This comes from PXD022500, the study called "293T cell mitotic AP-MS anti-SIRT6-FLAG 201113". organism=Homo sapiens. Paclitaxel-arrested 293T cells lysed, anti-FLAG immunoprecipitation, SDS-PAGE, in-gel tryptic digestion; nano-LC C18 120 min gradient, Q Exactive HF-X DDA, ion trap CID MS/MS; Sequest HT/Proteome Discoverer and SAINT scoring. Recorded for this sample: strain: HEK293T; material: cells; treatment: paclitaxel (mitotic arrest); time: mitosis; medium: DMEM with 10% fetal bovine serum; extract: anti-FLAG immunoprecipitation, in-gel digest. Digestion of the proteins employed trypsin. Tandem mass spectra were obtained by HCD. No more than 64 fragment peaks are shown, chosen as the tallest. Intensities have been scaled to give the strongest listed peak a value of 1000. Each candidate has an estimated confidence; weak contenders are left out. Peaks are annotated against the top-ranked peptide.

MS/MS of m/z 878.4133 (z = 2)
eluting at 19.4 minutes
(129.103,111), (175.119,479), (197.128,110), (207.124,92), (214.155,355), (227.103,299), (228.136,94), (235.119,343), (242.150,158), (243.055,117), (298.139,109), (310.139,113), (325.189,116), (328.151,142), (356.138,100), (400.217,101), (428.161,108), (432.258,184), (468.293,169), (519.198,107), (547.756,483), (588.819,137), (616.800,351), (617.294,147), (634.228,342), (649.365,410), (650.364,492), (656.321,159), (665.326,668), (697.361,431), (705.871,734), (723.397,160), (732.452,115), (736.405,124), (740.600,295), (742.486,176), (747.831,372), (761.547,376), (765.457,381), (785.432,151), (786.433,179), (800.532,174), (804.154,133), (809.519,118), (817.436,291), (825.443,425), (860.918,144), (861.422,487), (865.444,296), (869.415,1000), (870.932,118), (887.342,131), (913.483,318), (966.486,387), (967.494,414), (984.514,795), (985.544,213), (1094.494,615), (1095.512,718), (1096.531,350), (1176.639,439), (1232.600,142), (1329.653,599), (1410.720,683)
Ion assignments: 175.119 -> y1 +R, 649.365 -> y5, 865.444 -> y7 +SE, 966.486 -> y8 +T, 1232.600 -> y10 +HE, 616.800 -> y10^2, 1329.653 -> y11 +P, 665.326 -> y11^2, 227.103 -> b2 +EP, 298.139 -> b3 +A, 656.321 -> y11-18^2, 869.415 -> precursor-18^2, 310.139 -> int(EPT-18), 328.151 -> int(EPT), 967.494 -> y8 iso1
Sequence: EPAEPHETSEPTYLR [99%]
PTMs: none | Mass error: +0.5 ppm | Protein match: Methylcytosine dioxygenase TET2 (TET2, Q6N021) | Residues: 1952-1966 | Residues whose order the peaks leave open: E1-P2, H6-E7, S9-E10, P11-L14